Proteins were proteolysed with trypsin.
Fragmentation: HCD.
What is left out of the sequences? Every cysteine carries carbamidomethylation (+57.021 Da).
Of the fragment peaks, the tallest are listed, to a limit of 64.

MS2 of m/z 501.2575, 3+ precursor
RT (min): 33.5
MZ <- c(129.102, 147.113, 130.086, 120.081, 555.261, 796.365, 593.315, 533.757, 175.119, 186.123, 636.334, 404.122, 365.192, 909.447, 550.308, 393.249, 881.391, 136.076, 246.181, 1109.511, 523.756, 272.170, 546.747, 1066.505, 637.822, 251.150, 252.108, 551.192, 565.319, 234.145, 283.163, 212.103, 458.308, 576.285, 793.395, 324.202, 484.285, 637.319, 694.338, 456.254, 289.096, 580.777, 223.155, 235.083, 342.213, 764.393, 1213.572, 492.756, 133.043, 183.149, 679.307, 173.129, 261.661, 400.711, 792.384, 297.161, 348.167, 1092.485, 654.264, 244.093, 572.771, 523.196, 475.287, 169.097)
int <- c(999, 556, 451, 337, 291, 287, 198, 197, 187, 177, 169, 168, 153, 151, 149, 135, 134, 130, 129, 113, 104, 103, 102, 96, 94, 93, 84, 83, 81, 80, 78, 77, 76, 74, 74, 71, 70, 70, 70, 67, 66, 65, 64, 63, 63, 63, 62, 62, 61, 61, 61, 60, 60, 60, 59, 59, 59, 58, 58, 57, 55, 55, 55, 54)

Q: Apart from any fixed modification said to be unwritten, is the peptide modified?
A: Yes (carbamylation on the N-terminus).

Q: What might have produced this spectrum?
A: [Carbamyl]-GKLNHLCGADFVK
Conf.: 99%
Alternative assignments: none close

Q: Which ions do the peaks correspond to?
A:
* 120.081 = Imm-F
* 129.102 = y1-H2O
* 130.086 = y1-NH3
* 133.043 = Imm-C(cam)
* 147.113 = y1
* 212.103 = b2-NH3
* 223.155 = int HL-CO
* 244.093 = int GAD
* 246.181 = y2
* 251.150 = int HL
* 252.108 = int NH
* 289.096 = int CGA
* 297.161 = b5 2+
* 324.202 = b3-H2O
* 342.213 = b3
* 365.192 = int LNH
* 393.249 = y3
* 404.122 = int CGAD
* 456.254 = b4
* 523.756 = y9 2+
* 546.747 = b10-NH3 2+
* 555.261 = b10 2+
* 565.319 = a5
* 576.285 = b5-NH3
* 580.777 = y10 2+
* 593.315 = b5
* 636.334 = y6
* 637.319 = y11 2+
* 637.822 = y11 2+ isotope
* 796.365 = y7
* 909.447 = y8
* 1092.485 = b10-NH3
* 1109.511 = b10

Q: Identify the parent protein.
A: Phosphoacetylglucosamine mutase (PGM3, O95394), residues 243 to 255.

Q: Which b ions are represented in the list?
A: b3, b4, b5 and b10.